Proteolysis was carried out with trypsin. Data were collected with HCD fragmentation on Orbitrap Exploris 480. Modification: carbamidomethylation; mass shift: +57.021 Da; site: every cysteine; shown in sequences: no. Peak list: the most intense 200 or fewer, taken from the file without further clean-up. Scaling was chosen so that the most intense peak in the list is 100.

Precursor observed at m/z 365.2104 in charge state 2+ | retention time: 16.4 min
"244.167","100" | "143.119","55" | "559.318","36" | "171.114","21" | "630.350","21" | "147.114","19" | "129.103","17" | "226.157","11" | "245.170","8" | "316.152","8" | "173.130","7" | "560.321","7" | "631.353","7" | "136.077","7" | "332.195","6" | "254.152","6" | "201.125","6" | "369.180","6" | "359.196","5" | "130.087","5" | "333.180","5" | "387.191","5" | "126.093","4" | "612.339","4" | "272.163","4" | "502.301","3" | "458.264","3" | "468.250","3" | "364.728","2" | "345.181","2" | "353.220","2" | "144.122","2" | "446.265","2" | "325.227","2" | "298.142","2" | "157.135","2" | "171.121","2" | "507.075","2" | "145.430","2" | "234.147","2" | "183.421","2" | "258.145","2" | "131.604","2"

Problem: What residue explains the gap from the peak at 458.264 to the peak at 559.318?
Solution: The interval measures 101.054 and matches threonine (T), residue mass 101.048.

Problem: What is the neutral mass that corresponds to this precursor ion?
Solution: With 1.00728 as the proton mass, (m/z − 1.00728) × 2 = 728.406 Da.

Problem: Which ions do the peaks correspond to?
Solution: 147.114 -> y1, 244.167 -> y2, 359.196 -> y3, 458.264 -> y4, 559.318 -> y5, 630.350 -> y6, 171.114 -> b2, 272.163 -> b3, 129.103 -> y1-H2O, 130.087 -> y1-NH3, 226.157 -> y2-H2O, 612.339 -> y6-H2O, 254.152 -> b3-H2O, 353.220 -> b4-H2O, 468.250 -> b5-H2O, 143.119 -> a2, 173.130 -> int TV-CO, 201.125 -> int TV, 298.142 -> int TVD-H2O, 316.152 -> int TVD, 387.191 -> int ATVD, 144.122 -> a2 M+1, 245.170 -> y2 M+1, 560.321 -> y5 M+1, 631.353 -> y6 M+1

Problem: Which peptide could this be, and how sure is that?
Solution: VATVDPK (almost certain)